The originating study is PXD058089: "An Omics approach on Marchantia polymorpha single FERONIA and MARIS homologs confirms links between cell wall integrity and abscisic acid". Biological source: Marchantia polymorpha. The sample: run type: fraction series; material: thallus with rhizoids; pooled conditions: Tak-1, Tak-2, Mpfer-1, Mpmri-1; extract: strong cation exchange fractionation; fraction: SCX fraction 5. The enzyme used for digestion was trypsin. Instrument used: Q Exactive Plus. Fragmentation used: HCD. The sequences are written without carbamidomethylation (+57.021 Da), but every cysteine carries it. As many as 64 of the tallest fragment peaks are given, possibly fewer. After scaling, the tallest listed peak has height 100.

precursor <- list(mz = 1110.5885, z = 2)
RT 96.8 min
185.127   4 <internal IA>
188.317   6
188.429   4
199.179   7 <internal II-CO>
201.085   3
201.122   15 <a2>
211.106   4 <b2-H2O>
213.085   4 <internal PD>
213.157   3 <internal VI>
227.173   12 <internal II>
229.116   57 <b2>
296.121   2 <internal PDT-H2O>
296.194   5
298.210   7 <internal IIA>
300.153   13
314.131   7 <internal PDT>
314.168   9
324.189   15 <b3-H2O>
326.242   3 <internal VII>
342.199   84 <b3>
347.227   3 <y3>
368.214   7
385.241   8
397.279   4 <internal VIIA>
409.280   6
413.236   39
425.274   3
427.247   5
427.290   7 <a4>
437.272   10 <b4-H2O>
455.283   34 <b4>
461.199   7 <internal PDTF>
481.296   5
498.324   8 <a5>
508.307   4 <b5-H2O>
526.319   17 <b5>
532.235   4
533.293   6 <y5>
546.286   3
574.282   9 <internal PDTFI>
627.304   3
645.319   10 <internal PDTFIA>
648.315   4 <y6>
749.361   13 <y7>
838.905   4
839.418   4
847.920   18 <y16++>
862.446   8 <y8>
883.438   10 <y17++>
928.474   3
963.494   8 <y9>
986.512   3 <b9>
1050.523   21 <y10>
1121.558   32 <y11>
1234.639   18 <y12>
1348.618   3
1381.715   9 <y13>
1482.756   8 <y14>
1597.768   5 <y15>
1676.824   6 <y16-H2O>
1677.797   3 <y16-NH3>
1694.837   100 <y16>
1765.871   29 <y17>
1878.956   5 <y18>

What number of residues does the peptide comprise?
Peptide length = 21 residues.

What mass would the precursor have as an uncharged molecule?
It comes to 2219.162 Da, via (m/z − 1.00728) × 2.

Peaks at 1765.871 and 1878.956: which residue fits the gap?
The difference is 113.085, which corresponds to leucine or isoleucine (L/I), residue mass 113.084.

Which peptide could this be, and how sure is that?
1) EVIIAPDTFIASTITDADSLK: very strong

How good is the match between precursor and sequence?
The deviation from the calculated m/z of 1110.5859 is +2.3 ppm.

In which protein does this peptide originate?
protein disulfide-isomerase (Mp_5g24090, A0AAF6BLQ0), residues 533 to 553; number of other genes with the same peptide: 1.